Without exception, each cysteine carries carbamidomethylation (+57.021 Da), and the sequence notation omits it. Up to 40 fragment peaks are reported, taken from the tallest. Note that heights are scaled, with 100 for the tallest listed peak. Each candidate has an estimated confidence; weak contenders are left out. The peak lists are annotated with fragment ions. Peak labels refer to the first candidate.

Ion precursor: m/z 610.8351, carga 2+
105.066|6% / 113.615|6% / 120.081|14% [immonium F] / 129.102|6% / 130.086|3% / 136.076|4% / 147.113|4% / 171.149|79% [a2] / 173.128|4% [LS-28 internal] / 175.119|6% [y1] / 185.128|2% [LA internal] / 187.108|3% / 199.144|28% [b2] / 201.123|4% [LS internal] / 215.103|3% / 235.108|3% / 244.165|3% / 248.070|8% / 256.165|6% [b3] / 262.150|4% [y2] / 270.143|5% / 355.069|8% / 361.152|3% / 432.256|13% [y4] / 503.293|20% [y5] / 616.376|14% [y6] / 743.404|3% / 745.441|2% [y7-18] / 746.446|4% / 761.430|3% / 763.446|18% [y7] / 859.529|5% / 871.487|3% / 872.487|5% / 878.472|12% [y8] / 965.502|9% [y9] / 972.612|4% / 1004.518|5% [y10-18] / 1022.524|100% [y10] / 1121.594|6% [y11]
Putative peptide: VVGSDFLAGLSR - 99%
PTMs: none; Formula: C54H89N15O17; Mass error: -0.4 ppm; Cleavages seen: 10 of 11; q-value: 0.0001; Precursor neutral mass: 1219.656 Da; Order not shown by the fragments: G9-L10

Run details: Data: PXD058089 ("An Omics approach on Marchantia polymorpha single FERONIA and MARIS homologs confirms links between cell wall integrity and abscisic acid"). The sample was taken from Marchantia polymorpha. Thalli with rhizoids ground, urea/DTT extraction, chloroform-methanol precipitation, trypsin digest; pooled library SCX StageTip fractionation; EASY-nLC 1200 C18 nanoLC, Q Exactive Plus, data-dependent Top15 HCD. Conditions of this sample: run type: fraction series; material: thallus with rhizoids; pooled conditions: Tak-1, Tak-2, Mpfer-1, Mpmri-1; extract: strong cation exchange fractionation; fraction: SCX fraction 7. Proteolysis was carried out with trypsin. Acquisition details: instrument Q Exactive Plus, fragmentation HCD.